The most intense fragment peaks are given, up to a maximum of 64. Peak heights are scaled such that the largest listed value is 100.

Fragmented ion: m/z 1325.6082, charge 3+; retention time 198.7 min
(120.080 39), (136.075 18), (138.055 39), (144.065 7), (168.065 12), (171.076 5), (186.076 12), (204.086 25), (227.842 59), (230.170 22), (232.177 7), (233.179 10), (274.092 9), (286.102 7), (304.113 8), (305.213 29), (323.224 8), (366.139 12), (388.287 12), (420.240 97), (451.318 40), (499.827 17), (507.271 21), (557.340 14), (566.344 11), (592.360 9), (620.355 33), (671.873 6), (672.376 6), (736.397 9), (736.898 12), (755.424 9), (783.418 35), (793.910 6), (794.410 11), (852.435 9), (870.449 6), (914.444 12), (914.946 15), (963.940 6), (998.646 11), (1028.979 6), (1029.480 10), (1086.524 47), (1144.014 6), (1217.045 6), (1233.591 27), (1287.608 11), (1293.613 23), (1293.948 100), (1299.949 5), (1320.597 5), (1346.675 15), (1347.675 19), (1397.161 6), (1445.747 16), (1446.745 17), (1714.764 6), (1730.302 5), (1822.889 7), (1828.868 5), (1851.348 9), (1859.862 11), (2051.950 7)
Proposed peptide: (tmtpro)-NSLYSTDFIVFNDNDGS(ph)DDENDDK(tmtpro)DK(tmtpro) (more likely than not, 80%)
Measured neutral mass: 3973.803 Da
Assignments: 451.318 (y1) | 566.344 (y2) | 998.646 (y3) | 499.827 (y3(2+)) | 557.340 (y4(2+)) | 671.873 (y6(2+)) | 736.397 (y7(2+)) | 793.910 (y8(2+)) | 914.444 (y11-H3PO4(2+)) | 1028.979 (y13-H3PO4(2+)) | 1217.045 (y16-H3PO4(2+)) | 852.435 (b5-NH3) | 120.080 (imm. F) | 136.075 (imm. Y) | 305.213 (intact tag) | 672.376 (y6(2+) isotope) | 736.898 (y7(2+) isotope) | 914.946 (y11-H3PO4(2+) isotope) | 1029.480 (y13-H3PO4(2+) isotope)

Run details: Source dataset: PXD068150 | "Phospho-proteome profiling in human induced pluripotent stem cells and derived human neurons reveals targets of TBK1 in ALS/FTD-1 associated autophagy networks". Organism of origin: Homo sapiens. Sample conditions: method: TMTpro 18-plex, Orbitrap HCD MS2. Protease: trypsin. Tandem mass spectra were obtained by HCD.